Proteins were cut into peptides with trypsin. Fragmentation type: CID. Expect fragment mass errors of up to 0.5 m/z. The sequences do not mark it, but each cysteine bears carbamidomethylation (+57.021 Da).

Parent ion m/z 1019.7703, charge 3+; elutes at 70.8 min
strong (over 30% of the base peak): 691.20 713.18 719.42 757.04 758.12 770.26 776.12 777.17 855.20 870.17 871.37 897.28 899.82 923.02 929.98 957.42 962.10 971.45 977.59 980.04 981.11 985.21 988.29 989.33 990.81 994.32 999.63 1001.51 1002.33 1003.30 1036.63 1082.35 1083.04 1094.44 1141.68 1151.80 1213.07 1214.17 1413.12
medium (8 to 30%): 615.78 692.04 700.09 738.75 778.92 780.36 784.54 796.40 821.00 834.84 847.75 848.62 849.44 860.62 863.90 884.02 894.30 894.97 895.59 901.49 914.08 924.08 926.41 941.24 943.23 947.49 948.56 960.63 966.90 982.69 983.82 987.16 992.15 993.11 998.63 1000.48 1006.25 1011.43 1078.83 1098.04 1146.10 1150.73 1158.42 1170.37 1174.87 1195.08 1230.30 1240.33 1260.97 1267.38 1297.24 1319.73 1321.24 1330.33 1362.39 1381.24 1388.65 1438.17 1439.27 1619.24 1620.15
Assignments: 700.09 y6, 757.04 y7, 870.17 y8, 985.21 y9, 1381.24 y13, 691.20 y13 2+, 770.26 y15 2+, 834.84 y16 2+, 899.82 y17 2+, 1078.83 y20 2+, 923.02 b16 2+, 980.04 b17 2+, 1036.63 b18 2+, 1094.44 b19 2+, 1150.73 b20 2+, 1267.38 y12-NH3, 758.12 y7 iso1
First choice: VDWDKWADEDEETGPADLDLGGM(+15.99)DFSK
Conf.: 90%
Error: +0.7 ppm | Bonds covered: 11 of 26 | Precursor neutral mass: 3056.289 Da